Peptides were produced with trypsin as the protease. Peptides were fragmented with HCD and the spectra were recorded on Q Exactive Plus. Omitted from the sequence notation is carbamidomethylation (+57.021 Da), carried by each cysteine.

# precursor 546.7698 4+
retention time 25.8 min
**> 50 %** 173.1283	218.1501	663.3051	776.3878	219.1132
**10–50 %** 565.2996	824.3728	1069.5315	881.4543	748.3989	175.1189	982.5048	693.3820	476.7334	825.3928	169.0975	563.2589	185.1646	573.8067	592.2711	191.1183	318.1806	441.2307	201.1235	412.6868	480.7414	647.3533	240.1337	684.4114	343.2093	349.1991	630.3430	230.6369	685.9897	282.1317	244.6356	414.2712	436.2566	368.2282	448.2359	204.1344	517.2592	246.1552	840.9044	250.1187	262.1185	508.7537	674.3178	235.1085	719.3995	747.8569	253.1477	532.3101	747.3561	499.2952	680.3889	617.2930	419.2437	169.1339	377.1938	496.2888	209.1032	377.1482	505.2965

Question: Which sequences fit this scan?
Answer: KPAAHADFNYSTGMKEFAAK
Reliability: 99%
Also possible: none found

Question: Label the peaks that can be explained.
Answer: 201.1235 y2-NH3; 218.1501 y2; 240.1337 int. PAA; 244.6356 b5-NH3++; 253.1477 b5++; 368.2282 b4; 377.1482 int. DFN; 377.1938 int. PAAH; 436.2566 y4; 441.2307 y8++; 476.7334 b9++; 563.2589 int. PAAHAD; 565.2996 y5; 674.3178 b7-NH3; 685.9897 y19+++; 693.3820 y6; 747.3561 y13++; 747.8569 y13++ isotope; 881.4543 y8; 982.5048 y9; 1069.5315 y10

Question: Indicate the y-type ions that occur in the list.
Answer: y2, y4, y5, y6, y8, y9, y10, y13 and y19.